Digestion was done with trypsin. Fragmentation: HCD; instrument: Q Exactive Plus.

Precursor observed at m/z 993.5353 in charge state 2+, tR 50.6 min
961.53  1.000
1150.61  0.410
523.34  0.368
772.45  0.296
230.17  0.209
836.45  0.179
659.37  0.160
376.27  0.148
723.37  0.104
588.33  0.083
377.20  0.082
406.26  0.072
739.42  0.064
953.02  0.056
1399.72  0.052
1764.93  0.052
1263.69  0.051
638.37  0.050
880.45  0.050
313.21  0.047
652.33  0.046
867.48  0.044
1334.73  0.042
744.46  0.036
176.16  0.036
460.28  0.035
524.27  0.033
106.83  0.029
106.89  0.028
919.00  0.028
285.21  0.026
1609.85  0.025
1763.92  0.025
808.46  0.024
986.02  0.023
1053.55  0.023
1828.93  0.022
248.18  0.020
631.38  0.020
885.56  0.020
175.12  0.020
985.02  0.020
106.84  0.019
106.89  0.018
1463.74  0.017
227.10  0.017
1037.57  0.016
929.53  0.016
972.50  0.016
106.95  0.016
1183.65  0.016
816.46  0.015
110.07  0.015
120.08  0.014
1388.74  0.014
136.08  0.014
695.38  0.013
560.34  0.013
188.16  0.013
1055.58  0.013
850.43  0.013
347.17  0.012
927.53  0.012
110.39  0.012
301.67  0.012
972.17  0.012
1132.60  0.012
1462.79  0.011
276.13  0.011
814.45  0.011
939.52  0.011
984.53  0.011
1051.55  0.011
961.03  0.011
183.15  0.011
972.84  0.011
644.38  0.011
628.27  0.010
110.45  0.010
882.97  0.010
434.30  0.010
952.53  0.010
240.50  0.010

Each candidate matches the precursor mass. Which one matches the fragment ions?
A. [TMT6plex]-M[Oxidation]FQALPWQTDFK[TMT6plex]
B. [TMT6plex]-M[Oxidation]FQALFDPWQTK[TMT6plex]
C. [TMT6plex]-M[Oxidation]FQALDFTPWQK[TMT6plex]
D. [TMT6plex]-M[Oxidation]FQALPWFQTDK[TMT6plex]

The answer is A.

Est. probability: 0.99
Peak identities: Imm-F = 120.08, cleaved tag = 230.17, FQA internal = 347.17, y1 = 376.27, b1 = 377.20, b2-CH4SO = 460.28, y2 = 523.34, b2 = 524.27, b3-CH4SO = 588.33, PWQTD internal = 628.27, y3 = 638.37, b3 = 652.33, b4-CH4SO = 659.37, a4 = 695.38, b4 = 723.37, y4 = 739.42, b5-CH4SO = 772.45, a5 = 808.46, b5 = 836.45, y5 = 867.48, precursor-CH4SO++ = 961.53, precursor-H2O++ = 984.53, precursor-NH3++ = 985.02, y6 = 1053.55, b7-CH4SO = 1055.58, y7-H2O = 1132.60, y7 = 1150.61, b8-CH4SO = 1183.65, y8 = 1263.69, y9 = 1334.73, b10-CH4SO = 1399.72, y10 = 1462.79, y11 = 1609.85